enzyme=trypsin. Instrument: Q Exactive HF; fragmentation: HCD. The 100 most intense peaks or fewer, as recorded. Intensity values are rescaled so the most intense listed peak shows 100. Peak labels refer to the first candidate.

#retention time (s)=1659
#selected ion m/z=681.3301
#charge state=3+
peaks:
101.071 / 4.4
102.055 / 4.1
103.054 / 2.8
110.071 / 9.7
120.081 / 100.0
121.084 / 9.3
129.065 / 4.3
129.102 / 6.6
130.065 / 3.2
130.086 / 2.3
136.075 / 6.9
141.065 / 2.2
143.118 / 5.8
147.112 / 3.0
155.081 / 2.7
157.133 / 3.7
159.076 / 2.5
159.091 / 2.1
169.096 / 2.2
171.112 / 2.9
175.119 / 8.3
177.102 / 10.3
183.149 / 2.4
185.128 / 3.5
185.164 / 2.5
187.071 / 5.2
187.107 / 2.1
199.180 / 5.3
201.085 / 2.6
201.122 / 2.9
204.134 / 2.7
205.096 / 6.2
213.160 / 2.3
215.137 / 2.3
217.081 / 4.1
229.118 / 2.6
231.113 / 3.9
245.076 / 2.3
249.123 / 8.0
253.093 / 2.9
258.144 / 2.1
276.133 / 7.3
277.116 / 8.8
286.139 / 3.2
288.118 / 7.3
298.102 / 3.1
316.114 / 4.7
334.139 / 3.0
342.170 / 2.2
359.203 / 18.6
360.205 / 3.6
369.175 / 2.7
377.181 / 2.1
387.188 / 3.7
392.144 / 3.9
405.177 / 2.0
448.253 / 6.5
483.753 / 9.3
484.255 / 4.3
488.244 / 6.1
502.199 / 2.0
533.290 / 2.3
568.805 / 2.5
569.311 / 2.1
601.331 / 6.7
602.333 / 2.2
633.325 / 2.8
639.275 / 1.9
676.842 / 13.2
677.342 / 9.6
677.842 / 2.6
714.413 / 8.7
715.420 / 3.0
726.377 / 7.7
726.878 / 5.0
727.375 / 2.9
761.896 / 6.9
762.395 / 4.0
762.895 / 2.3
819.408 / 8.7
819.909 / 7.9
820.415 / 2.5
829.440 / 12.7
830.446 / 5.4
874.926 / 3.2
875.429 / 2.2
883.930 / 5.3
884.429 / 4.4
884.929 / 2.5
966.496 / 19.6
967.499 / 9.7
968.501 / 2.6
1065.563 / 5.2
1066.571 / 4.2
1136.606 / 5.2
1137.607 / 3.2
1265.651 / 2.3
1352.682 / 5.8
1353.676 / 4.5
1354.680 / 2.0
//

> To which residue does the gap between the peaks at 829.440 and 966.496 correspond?
Delta = 137.056; match: histidine (H) (residue mass 137.059).

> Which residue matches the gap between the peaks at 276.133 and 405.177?
The residue mass of glutamate (E) is 129.043, which matches the gap of 129.044.

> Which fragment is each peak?
ion	m/z
a2	101.071
Imm-E	102.055
Imm-H	110.071
Imm-F	120.081
Imm-F 13C	121.084
b2	129.065
AV-CO internal	143.118
DA-CO internal	159.076
VS-H2O internal	169.096
AV internal	171.112
y1	175.119
GF-CO internal	177.102
DA internal	187.071
VS internal	187.107
EA internal	201.085
DI-CO internal	201.122
GF internal	205.096
SE internal	217.081
DI internal	229.118
ED internal	245.076
FE-CO internal	249.123
HD internal	253.093
AVS internal	258.144
b3	276.133
FE internal	277.116
DAV internal	286.139
SEA internal	288.118
EDA-H2O internal	298.102
EDA internal	316.114
GFE internal	334.139
y3	359.203
y3 13C	360.205
a4	377.181
AVSE internal	387.188
FED internal	392.144
b4	405.177
y8^2	483.753
y8^2 13C	484.255
y4	488.244
y9^2	533.290
y10^2	568.805
y10^2 13C	569.311
y5	601.331
y5 13C	602.333
y11^2	633.325
y12^2	676.842
y12^2 13C	677.342
y12^2 13C2	677.842
y6	714.413
y6 13C	715.420
y13^2	726.377
y13^2 13C	726.878
y13^2 13C2	727.375
y14^2	761.896
y14^2 13C	762.395
y14^2 13C2	762.895
y15^2	819.408
y15^2 13C	819.909
y15^2 13C2	820.415
y7	829.440
y7 13C	830.446
y16-H2O^2	874.926
y16-H2O^2 13C	875.429
y16^2	883.930
y16^2 13C	884.429
y16^2 13C2	884.929
y8	966.496
y8 13C	967.499
y8 13C2	968.501
y9	1065.563
y9 13C	1066.571
y10	1136.606
y10 13C	1137.607
y11	1265.651
y12	1352.682
y12 13C	1353.676
y12 13C2	1354.680

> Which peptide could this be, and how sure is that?
1. AGFEDAVSEAVHDILEPSR (prob. 99%)

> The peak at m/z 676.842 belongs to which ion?
The signal at m/z 676.842 corresponds to y12^2, namely the last 12 residues (SEAVHDILEPSR), charge 2+.

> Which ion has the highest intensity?
Ion: Imm-F. m/z: 120.081. Corresponds to the immonium ion of phenylalanine.

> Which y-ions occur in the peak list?
y1, y3, y4, y5, y6, y7, y8, y9, y10, y11, y12, y13, y14, y15 and y16.

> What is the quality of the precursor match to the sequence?
We calculate m/z 681.3324, so the error is -3.3 ppm.